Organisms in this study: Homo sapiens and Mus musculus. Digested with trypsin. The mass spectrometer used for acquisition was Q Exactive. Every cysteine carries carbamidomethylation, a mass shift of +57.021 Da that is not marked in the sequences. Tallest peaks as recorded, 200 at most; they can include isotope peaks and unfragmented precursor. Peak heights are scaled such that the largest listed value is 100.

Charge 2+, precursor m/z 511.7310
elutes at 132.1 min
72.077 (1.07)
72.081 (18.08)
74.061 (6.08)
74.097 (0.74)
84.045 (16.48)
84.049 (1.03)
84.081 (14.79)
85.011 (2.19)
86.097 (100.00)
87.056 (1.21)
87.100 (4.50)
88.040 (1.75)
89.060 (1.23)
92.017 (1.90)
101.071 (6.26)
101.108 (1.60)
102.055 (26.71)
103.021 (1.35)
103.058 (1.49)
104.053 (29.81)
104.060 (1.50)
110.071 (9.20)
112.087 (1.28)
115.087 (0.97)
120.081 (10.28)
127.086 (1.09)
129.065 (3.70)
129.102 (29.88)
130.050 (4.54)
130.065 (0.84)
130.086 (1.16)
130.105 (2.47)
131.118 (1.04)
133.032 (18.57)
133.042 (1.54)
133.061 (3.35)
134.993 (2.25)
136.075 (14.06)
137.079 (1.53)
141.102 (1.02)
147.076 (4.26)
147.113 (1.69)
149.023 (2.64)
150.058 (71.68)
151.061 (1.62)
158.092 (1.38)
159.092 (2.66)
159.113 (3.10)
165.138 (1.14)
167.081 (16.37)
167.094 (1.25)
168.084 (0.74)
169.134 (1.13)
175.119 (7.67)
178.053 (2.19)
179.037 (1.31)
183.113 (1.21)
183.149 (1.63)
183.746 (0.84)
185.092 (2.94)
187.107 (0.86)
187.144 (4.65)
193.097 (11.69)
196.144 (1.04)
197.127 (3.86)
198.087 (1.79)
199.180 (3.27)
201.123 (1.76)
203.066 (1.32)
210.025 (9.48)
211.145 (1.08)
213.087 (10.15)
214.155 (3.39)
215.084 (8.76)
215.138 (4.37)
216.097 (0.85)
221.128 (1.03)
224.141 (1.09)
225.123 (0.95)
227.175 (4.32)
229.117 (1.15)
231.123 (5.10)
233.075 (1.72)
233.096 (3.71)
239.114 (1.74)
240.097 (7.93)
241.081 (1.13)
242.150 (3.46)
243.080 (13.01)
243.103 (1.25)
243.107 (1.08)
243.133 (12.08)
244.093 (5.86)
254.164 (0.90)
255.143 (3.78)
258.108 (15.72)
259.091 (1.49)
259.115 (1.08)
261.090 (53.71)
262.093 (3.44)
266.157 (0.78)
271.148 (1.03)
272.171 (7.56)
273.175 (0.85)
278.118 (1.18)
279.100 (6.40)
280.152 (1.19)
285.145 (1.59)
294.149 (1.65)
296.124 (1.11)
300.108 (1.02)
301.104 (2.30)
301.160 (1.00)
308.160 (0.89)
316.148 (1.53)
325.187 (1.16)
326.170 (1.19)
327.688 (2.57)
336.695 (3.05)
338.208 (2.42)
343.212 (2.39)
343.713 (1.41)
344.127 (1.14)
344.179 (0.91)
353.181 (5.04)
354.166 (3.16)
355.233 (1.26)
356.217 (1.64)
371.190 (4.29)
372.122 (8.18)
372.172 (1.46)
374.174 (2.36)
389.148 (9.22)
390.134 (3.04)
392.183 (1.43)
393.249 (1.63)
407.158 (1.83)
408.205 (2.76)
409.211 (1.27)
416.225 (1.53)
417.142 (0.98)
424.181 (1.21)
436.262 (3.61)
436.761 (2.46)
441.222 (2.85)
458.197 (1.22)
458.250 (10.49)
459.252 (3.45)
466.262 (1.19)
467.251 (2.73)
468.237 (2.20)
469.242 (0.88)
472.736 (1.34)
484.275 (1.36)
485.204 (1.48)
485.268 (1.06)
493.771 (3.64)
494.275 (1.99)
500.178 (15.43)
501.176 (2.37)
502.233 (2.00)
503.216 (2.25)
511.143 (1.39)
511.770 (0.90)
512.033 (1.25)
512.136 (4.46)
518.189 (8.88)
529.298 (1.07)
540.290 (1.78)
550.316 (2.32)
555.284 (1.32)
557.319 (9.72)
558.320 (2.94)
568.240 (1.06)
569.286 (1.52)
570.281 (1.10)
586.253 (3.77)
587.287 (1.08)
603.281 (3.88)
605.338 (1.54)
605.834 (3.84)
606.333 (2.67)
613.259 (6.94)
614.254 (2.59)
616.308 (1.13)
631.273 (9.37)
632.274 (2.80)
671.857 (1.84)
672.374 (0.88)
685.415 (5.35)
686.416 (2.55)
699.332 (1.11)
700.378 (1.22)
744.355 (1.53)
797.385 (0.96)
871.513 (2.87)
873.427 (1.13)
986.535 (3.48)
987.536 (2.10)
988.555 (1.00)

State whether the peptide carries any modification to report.
No modification to report.

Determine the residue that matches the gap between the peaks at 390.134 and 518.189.
Observed difference: 128.055. Matching residue: glutamine (Q). Residue mass: 128.059.

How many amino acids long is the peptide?
Number of residues: 8.

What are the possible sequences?
EMEQLLEM (prob. 99%)

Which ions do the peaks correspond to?
150.058  y_1
279.100  y_2
392.183  y_3
261.090  b_2
390.134  b_3
518.189  b_4
631.273  b_5
744.355  b_6
374.174  y_3-H2O
243.080  b_2-H2O
372.122  b_3-H2O
500.178  b_4-H2O
613.259  b_5-H2O
102.055  a_1
233.096  a_2
603.281  a_5
503.216  precursor-NH3 2+
199.180  LL-CO internal
214.155  QL-CO internal
215.138  LE-CO internal
225.123  LE-H2O internal
227.175  LL internal
240.097  EQ-H2O internal
242.150  QL internal
243.133  LE internal
258.108  EQ internal
338.208  LLE-H2O internal
353.181  EQL-H2O internal
355.233  QLL internal
356.217  LLE internal
371.190  EQL internal
389.148  MEQ internal
484.275  EQLL internal
502.233  MEQL internal
84.045  immonium E-H2O
86.097  immonium L/I
101.071  immonium Q
104.053  immonium M
87.100  immonium L/I isotope
103.058  a_1 isotope
151.061  y_1 isotope
262.093  b_2 isotope
632.274  b_5 isotope

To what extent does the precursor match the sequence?
+1.4 ppm, based on a calculated m/z of 511.7303.

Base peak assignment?
m/z 86.097: immonium L/I, the immonium ion of leucine or isoleucine.

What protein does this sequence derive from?
Small kinetochore-associated protein (KNSTRN, Q9Y448, Homo sapiens), residues 309 to 316; number of other genes with the same peptide: 1.

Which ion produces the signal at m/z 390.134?
m/z 390.134 is due to b_3, that is, the first 3 residues (EME), charge 1+.